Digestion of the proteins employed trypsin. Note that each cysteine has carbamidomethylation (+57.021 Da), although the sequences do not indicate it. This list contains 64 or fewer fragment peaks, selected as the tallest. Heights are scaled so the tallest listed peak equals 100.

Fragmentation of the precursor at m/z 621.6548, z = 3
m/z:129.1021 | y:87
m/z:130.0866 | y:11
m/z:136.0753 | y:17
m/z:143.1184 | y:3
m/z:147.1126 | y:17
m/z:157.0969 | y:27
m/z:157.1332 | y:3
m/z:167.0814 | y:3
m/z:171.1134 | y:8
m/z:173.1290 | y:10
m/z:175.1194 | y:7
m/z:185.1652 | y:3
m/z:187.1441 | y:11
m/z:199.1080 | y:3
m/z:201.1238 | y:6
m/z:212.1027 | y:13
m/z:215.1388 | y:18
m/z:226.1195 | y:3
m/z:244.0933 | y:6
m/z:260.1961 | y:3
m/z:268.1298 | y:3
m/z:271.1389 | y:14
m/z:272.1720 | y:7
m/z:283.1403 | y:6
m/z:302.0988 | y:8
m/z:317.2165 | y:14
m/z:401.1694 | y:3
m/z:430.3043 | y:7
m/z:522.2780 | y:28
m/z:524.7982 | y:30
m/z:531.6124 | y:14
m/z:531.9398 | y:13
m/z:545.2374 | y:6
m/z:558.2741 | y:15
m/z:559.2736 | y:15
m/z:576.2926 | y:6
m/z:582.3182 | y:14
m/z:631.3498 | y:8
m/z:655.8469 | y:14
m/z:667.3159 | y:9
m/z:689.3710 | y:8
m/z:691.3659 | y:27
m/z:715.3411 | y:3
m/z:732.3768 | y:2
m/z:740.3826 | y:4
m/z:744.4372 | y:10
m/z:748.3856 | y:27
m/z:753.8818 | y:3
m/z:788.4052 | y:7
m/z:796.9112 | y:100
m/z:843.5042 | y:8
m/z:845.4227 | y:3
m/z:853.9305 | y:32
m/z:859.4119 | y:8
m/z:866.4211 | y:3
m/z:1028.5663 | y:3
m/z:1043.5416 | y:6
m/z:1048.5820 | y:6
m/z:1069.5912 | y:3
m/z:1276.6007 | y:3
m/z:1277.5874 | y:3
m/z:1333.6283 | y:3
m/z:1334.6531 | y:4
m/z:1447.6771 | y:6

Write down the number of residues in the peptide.
Its length is 18 residues.

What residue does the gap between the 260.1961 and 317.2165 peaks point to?
A difference of 57.0204 is observed; it matches glycine (G), residue mass 57.0215.

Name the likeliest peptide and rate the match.
#1 GVNPNAFDGRGNYALGIK | very strong

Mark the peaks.
129.1021 [a2], 130.0866 [y1-NH3], 136.0753 [imm Y], 143.1184 [int. LG-CO], 147.1126 [y1], 157.0969 [b2], 171.1134 [int. LG], 212.1027 [int. NP], 260.1961 [y2], 271.1389 [b3], 283.1403 [int. PNA], 317.2165 [y3], 430.3043 [y4], 524.7982 [y10^2], 531.6124 [y15^3], 545.2374 [int. PNAFD], 582.3182 [y11^2], 655.8469 [y12^2], 691.3659 [y13^2], 748.3856 [y14^2], 788.4052 [y15-NH3^2], 796.9112 [y15^2], 845.4227 [y16-NH3^2], 853.9305 [y16^2], 1048.5820 [y10]